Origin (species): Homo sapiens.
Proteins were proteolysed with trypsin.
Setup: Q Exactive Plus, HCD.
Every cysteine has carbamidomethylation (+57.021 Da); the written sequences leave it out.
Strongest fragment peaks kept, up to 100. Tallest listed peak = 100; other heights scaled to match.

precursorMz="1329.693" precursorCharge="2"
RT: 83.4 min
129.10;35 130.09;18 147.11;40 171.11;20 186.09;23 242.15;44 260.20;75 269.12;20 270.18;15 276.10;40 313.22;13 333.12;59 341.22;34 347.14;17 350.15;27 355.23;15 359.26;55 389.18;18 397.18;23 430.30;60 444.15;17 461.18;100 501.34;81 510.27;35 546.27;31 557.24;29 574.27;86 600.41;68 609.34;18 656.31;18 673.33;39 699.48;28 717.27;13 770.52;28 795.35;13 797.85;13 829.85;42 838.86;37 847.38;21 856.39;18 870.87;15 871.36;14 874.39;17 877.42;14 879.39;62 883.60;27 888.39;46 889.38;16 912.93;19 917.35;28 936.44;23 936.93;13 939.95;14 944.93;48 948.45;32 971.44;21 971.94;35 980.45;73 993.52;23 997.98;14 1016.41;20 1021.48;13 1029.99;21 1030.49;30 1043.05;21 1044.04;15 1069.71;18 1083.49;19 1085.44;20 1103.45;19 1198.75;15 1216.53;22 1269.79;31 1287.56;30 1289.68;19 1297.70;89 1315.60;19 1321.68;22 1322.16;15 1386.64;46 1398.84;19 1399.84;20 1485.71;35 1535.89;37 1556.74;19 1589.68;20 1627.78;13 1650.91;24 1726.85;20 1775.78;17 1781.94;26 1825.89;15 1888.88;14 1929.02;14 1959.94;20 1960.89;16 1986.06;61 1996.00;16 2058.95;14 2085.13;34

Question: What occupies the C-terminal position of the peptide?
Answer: That is lysine (K).

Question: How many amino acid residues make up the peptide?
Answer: Peptide length = 25 residues.

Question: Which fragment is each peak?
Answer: 147.11 y(1) +K | 260.20 y(2) +L | 359.26 y(3) +V | 430.30 y(4) +A | 501.34 y(5) +A | 600.41 y(6) +V | 699.48 y(7) +V | 770.52 y(8) +A | 883.60 y(9) +L | 1069.71 y(11) +SV | 1198.75 y(12) +E | 1269.79 y(13) +A | 1398.84 y(14) +E | 1535.89 y(15) +H | 1650.91 y(16) +D | 1781.94 y(17) +M | 1929.02 y(18) +F | 1986.06 y(19) +G | 993.52 y(19)++ | 1043.05 y(20)++ +V | 186.09 b(2) +NA | 333.12 b(3) +M(+15.99) | 461.18 b(4) +Q | 574.27 b(5) +I | 673.33 b(6) +V | 877.42 b(8) +GF | 1589.68 b(14) | 795.35 b(14)++ | 838.86 b(15)++ +S | 1775.78 b(16) +V | 888.39 b(16)++ | 1888.88 b(17) +L | 944.93 b(17)++ | 980.45 b(18)++ +A | 2058.95 b(19) +V | 1029.99 b(19)++ | 129.10 y(1)-H2O | 130.09 y(1)-NH3 | 269.12 b(3)-CH4SO | 397.18 b(4)-CH4SO | 444.15 b(4)-NH3 | 510.27 b(5)-CH4SO | 557.24 b(5)-NH3 | 609.34 b(6)-CH4SO | 656.31 b(6)-NH3 | 829.85 b(15)-H2O++ | 879.39 b(16)-H2O++ | 971.44 b(18)-H2O++ | 971.94 b(18)-NH3++ | 1021.48 b(19)-NH3++ | 546.27 a(5) | 171.11 int. AV | 242.15 int. QI | 270.18 int. IVG | 276.10 int. M(+15.99)Q | 341.22 int. QIV | 347.14 int. AM(+15.99)Q | 355.23 int. AAVL | 389.18 int. M(+15.99)QI | 1030.49 b(19)++ M+1 | 1399.84 y(14) M+1

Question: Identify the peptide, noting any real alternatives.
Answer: NAM(+15.99)QIVGFMDHEAESVLAVVAAVLK
Match probability: 0.99

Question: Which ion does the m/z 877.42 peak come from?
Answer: Ion: b(8). m/z: 877.42. Corresponds to the first 8 residues (NAMQIVGF), charge 1+.